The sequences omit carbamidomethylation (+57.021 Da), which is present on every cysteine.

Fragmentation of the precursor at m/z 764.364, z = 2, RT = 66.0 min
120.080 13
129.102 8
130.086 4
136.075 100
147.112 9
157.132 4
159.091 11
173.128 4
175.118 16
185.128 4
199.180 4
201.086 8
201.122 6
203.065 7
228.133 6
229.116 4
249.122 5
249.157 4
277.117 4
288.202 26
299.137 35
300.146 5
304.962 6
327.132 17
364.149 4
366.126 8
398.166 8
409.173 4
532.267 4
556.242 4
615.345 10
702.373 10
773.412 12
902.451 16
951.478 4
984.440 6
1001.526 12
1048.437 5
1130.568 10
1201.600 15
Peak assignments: 136.075 immonium Y; 299.137 a2; 288.202 y2; 327.132 b2; 902.451 y8; 175.118 y1; 1201.600 y11; 1001.526 y9; 773.412 y7; 702.373 y6; 1130.568 y10; 201.086 internal AE; 398.166 b3; 201.122 internal EV-CO; 364.149 internal YAE; 229.116 internal EV; 532.267 y4
Candidate peptides: {"YYAEVEAGIEDLR": "99%"}
Chemical formula: C68H102N16O24 | Explained intensity: 69% | Bonds covered: 9 of 12 | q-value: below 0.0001 | Protein's organism: Mus musculus | Precursor neutral mass: 1526.713 Da

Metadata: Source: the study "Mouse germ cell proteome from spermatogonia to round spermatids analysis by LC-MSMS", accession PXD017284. Source organism: Mus musculus. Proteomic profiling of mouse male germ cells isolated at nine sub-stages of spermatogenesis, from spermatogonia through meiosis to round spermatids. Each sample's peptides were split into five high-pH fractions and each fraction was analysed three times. The protease here was trypsin. Fragmentation by HCD; spectra measured on Q Exactive HF.